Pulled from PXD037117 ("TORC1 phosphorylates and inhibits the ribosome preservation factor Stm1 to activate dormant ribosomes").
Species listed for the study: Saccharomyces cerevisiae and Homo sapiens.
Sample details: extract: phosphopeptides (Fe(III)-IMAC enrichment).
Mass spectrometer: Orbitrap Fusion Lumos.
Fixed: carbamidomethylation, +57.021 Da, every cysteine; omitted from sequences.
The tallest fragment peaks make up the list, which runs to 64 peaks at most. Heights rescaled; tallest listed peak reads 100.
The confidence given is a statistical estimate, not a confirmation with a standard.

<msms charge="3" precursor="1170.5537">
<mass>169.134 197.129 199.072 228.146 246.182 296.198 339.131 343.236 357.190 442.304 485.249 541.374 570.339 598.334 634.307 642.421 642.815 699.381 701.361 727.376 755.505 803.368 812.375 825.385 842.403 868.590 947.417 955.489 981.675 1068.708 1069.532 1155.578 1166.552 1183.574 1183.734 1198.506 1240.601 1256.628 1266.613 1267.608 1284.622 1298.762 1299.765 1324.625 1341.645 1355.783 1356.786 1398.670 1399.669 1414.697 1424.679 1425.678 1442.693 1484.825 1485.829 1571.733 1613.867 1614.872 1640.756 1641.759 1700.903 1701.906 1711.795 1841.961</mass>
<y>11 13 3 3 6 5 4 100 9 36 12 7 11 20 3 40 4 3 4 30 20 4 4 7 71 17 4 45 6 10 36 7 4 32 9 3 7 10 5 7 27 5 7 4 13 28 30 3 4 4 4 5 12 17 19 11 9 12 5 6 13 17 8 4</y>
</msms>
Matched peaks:
343.236,y3
842.403,b7
955.489,b8
642.421,y6
1069.532,b9
442.304,y4
1183.574,b10
1356.786,y13 isotope
727.376,b6
1355.783,y13
1284.622,b11
598.334,b5
755.505,y7
1485.829,y14 isotope
1701.906,y16 isotope
1484.825,y14
868.590,y8
1700.903,y16
1341.645,b12
197.129,internal-VP
485.249,b4
1442.693,b13
1614.872,y15 isotope
169.134,internal-VP-CO
570.339,a5
1571.733,b14
1256.628,a11
1068.708,y10
357.190,b3
1613.867,y15
1183.734,y11
1711.795,b16-H3PO4
541.374,y5
1267.608,b11-NH3
825.385,b7-NH3
1299.765,y12 isotope
1155.578,a10
246.182,y2
981.675,y9
1641.759,y30++
1266.613,b11-H2O
1298.762,y12
1425.678,b13-NH3
1640.756,b15-H3PO4
296.198,internal-VVP
642.815,b11++
1324.625,b12-NH3
1166.552,b10-NH3
1414.697,a13
1424.679,b13-H2O
228.146,b2
699.381,a6
634.307,b11-NH3++
Sequence: RAEQIEDINNTGTES(ph)ASEEGDDSLLITVVPVK [probable, 95%]
Mods: phosphorylation on S15
Monoisotopic mass: 3508.6458 Da
Mass error: -1.9 ppm
Matched intensity: 95%
Neutral mass: 3508.639 Da
Residues whose order the peaks leave open: R1-A2, S15-A16, V31-K32